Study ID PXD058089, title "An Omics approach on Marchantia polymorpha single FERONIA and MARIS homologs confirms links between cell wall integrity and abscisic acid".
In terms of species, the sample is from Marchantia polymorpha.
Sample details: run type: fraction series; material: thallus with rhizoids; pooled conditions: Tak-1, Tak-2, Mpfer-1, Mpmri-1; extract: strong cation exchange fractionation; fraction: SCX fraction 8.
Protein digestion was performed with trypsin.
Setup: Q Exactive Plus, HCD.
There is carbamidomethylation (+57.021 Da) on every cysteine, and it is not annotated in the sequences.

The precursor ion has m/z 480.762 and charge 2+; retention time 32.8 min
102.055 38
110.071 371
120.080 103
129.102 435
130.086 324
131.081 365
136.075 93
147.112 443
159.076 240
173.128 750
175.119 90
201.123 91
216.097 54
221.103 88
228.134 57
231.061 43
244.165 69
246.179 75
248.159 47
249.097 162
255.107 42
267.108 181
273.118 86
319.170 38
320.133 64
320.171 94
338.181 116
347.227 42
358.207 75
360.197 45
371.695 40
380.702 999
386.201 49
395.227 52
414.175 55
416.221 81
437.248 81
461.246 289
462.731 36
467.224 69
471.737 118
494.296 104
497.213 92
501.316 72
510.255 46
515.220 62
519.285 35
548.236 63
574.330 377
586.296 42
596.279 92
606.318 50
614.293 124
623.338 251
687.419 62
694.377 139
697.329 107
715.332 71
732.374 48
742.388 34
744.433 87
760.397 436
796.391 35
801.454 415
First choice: SIHEFTVK
Probability correct: 99%
Share of listed intensity explained: 62% | Bond coverage: 7 of 7 | From protein: Glutathione peroxidase (MARPO_0023s0153, A0A2R6XCW3) | Protein positions: 102-109 | Order not fixed by the main ion series: none
What each peak is: 147.112 -> y1 | 246.179 -> y2 | 347.227 -> y3 | 494.296 -> y4 | 623.338 -> y5 | 760.397 -> y6 | 380.702 -> y6++ | 437.248 -> y7++ | 201.123 -> b2 | 338.181 -> b3 | 467.224 -> b4 | 614.293 -> b5 | 129.102 -> y1-H2O | 130.086 -> y1-NH3 | 606.318 -> y5-NH3 | 742.388 -> y6-H2O | 371.695 -> y6-H2O++ | 320.171 -> b3-H2O | 596.279 -> b5-H2O | 697.329 -> b6-H2O | 796.391 -> b7-H2O | 173.128 -> a2 | 586.296 -> a5 | 249.097 -> int(HE-H2O) | 267.108 -> int(HE) | 414.175 -> int(HEF) | 515.220 -> int(HEFT) | 102.055 -> imm E | 110.071 -> imm H | 120.080 -> imm F